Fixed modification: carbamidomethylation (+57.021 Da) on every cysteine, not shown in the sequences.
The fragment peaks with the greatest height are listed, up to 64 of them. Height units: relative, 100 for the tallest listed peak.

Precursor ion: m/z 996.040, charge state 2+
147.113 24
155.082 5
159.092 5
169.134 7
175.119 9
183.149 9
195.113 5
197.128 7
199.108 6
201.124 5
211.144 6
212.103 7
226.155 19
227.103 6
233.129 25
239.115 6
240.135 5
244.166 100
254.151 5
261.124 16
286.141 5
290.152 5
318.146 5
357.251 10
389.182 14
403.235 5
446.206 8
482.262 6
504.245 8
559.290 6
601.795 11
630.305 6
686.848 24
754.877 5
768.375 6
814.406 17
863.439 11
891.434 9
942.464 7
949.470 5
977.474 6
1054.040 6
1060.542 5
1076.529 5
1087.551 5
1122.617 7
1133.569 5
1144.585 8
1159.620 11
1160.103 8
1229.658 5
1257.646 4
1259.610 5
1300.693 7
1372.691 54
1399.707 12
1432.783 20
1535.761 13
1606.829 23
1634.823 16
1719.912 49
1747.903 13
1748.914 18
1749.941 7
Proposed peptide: unknown
Observed mass: 1990.065 Da

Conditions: Species: Homo sapiens. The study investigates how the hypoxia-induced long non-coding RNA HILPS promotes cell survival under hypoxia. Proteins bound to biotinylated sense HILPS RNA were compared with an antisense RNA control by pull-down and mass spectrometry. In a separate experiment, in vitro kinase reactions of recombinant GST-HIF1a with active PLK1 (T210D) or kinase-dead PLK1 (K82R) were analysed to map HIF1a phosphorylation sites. Recorded for this sample: material: in vitro kinase reaction (recombinant GST-HIF1a); treatment: kinase: PLK1 T210D (active). Proteolysis was carried out with trypsin. Precursors were fragmented using HCD; instrument: Q Exactive.